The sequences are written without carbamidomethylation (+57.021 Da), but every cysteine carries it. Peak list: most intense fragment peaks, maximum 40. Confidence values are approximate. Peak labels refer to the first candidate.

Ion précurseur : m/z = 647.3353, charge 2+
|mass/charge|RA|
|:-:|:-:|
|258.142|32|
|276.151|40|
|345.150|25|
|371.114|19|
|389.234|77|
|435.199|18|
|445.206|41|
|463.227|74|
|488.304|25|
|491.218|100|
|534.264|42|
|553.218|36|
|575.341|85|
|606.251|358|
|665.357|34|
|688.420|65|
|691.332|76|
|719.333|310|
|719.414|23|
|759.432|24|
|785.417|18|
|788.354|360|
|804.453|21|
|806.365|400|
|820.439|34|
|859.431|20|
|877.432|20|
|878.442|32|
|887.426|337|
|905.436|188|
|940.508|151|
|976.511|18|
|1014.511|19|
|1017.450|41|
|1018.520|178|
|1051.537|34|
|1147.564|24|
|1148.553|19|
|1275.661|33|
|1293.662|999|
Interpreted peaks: 276.15: y2 +EK, 389.23: y3 +I, 488.30: y4 +V, 575.34: y5 +S, 688.42: y6 +I, 940.51: y8 +HD, 491.22: b4, 606.25: b5 +D, 719.33: b6 +I, 806.37: b7 +S, 905.44: b8 +V, 1018.52: b9 +I, 1147.56: b10 +E, 258.14: y2-H2O, 1051.54: y9-H2O, 788.35: b7-H2O, 887.43: b8-H2O, 463.23: a4, 1293.66: p
Match: (-17.03)-QLEHDISVIEK (near certain, 99%)
Elemental formula: C57H92N14O20
Monoisotopic mass: 1292.6612 Da
Explained intensity: 86%
Cleavages seen: 8 of 10
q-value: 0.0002
Taxon: Mus musculus

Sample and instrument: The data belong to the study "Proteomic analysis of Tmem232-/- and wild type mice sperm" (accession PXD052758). Sample from Mus musculus. Experimental condition: material: sperm from caudal epididymis; time: 8 weeks old; multiplexed genotypes: Tmem232 knockout and wild type. Protease: trypsin. The peptides were measured on timsTOF Pro. Note that fragments of known charge are reported as if singly charged.